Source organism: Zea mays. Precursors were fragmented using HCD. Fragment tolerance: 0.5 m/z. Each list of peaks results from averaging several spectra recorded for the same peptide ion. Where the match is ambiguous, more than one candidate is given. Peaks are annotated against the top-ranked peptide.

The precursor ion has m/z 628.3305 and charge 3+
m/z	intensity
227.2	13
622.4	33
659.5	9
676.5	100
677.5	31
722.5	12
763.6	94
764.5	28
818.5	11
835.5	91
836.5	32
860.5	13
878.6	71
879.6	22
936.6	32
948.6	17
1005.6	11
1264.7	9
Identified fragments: 676.5 y6 | 763.6 y7 | 835.5 b8 | 878.6 y8 | 622.4 b6 | 836.5 b8 iso1 | 677.5 y6 iso1 | 764.5 y7 iso1 | 879.6 y8 iso1 | 948.6 b9 | 227.2 b2-NH3 | 860.5 y8-H2O | 818.5 b8-NH3 | 1005.6 b10 | 659.5 y6-NH3 | 1264.7 b13
Best hit: DQGIHAVNLGDSGFVVVR
Confidence: 90%
Modifications: none | Elemental formula: C82H131N25O26 | Bond coverage: 7 of 17